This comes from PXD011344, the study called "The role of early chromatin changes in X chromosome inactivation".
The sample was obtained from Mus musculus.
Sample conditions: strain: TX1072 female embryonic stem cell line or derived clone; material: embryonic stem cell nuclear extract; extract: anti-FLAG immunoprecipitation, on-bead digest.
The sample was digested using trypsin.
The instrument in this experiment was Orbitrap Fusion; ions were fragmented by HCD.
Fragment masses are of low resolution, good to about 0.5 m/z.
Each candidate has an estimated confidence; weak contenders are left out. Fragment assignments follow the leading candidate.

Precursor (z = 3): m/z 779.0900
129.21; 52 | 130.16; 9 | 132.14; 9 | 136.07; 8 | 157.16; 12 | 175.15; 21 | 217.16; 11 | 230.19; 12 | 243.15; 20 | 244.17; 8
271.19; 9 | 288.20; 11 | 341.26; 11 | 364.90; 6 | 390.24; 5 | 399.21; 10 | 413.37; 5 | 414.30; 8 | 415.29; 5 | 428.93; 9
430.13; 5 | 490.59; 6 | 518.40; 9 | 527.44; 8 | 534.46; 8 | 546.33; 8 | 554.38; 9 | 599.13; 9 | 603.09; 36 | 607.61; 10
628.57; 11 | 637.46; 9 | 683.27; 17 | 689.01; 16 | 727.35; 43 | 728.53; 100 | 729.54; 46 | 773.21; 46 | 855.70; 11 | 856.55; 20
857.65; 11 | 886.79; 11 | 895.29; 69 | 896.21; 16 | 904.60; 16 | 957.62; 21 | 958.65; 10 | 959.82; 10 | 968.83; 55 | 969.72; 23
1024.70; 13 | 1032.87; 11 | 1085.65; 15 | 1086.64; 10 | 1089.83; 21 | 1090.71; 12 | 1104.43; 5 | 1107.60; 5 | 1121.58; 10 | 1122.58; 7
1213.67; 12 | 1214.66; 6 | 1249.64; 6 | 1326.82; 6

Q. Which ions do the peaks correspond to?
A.
y1	175.15
y2	288.20
y4	546.33
y5	603.09
b4	413.37
b10	1121.58
b11	1249.64
b16^2	895.29
b17^2	959.82
b18^2	1024.70
y2-NH3	271.19
y3-H2O	399.21
a2 or y1-H2O	157.16
precursor-H2O^3	773.21
immonium Y	136.07
b10 13C	1122.58

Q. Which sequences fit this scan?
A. LALDMEIATYKKLLEGEEIR
Match probability: 0.95
Close rivals: n/a

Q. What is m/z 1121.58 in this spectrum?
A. What appears at m/z 1121.58 is b10, namely the first 10 residues (LALDMEIATY), charge 1+.